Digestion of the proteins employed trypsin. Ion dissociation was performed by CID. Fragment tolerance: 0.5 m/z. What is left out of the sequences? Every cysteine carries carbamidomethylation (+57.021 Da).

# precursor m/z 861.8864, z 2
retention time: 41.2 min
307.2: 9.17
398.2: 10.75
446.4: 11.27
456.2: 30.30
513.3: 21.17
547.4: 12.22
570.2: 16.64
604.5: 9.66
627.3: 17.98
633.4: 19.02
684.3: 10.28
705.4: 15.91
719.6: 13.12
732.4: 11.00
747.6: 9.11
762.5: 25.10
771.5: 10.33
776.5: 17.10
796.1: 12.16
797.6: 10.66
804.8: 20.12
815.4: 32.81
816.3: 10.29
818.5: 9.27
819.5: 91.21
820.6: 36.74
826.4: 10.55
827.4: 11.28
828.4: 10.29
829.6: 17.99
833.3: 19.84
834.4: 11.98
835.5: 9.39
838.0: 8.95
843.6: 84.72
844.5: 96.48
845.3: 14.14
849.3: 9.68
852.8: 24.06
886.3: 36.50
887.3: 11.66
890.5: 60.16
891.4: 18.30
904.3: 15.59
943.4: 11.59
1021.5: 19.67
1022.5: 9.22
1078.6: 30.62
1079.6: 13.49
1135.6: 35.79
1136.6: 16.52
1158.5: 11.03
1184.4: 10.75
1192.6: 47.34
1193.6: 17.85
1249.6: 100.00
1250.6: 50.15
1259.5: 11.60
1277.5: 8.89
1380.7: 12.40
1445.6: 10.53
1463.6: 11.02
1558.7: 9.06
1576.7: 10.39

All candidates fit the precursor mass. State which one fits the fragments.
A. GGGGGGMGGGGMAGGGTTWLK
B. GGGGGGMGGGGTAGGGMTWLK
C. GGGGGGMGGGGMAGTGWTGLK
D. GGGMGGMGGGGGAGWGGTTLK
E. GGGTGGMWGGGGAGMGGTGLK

GGGGGGMGGGGMAGGGTTWLK, choice A. Tally of matched b and y ions: 21 for A, 17 for B, 18 for C, 10 for D and 6 for E.

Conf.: 99%
Peak labels:
| m/z | ion |
|---|---|
| 446.4 | y_3 |
| 456.2 | b_7-18 |
| 513.3 | b_8-18 |
| 547.4 | y_4 |
| 570.2 | b_9-18 |
| 627.3 | b_10-18 |
| 684.3 | b_11-18 |
| 705.4 | y_6 |
| 719.6 | y_16^2+ |
| 762.5 | y_7 |
| 776.5 | y_18^2+ |
| 804.8 | y_19^2+ |
| 815.4 | b_12-18 |
| 816.3 | b_12-18 iso1 |
| 819.5 | y_8 |
| 820.6 | y_8 iso1 |
| 833.3 | b_12 |
| 834.4 | b_12 iso1 |
| 852.8 | precursor-18^2+ |
| 886.3 | b_13-18 |
| 887.3 | b_13-18 iso1 |
| 890.5 | y_9 |
| 891.4 | y_9 iso1 |
| 904.3 | b_13 |
| 943.4 | b_14-18 |
| 1021.5 | y_10 |
| 1022.5 | y_10 iso1 |
| 1078.6 | y_11 |
| 1079.6 | y_11 iso1 |
| 1135.6 | y_12 |
| 1136.6 | y_12 iso1 |
| 1158.5 | b_17-18 |
| 1192.6 | y_13 |
| 1193.6 | y_13 iso1 |
| 1249.6 | y_14 |
| 1250.6 | y_14 iso1 |
| 1259.5 | b_18-18 |
| 1277.5 | b_18 |
| 1380.7 | y_15 |
| 1445.6 | b_19-18 |
| 1463.6 | b_19 |
| 1558.7 | b_20-18 |
| 1576.7 | b_20 |